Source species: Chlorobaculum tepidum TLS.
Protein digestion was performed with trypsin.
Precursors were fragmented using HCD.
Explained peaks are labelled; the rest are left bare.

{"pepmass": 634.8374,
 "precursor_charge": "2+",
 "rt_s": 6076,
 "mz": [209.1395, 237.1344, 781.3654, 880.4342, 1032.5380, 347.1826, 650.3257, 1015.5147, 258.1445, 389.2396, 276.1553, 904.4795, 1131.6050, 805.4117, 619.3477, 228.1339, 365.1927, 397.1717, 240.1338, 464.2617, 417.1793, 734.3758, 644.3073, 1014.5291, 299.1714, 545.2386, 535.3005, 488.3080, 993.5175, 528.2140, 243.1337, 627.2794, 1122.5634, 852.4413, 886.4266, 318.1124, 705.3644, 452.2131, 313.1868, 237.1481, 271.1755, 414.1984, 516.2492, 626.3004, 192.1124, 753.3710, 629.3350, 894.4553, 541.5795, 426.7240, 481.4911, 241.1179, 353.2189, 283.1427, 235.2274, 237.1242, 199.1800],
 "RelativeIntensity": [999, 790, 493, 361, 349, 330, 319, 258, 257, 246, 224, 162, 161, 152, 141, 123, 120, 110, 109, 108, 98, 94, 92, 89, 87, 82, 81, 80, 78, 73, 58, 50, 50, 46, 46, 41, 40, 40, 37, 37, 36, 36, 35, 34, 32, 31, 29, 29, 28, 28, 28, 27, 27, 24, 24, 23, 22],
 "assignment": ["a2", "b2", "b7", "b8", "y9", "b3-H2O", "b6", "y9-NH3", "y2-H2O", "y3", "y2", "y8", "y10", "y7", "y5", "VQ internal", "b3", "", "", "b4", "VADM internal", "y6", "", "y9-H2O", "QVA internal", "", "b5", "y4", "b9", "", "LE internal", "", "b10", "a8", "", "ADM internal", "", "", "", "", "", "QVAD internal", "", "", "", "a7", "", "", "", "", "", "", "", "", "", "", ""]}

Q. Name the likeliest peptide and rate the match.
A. HVQVADMVLEK (0.99)

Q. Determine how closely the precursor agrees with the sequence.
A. The calculated m/z equals 634.8370; accordingly, the error equals +0.6 ppm.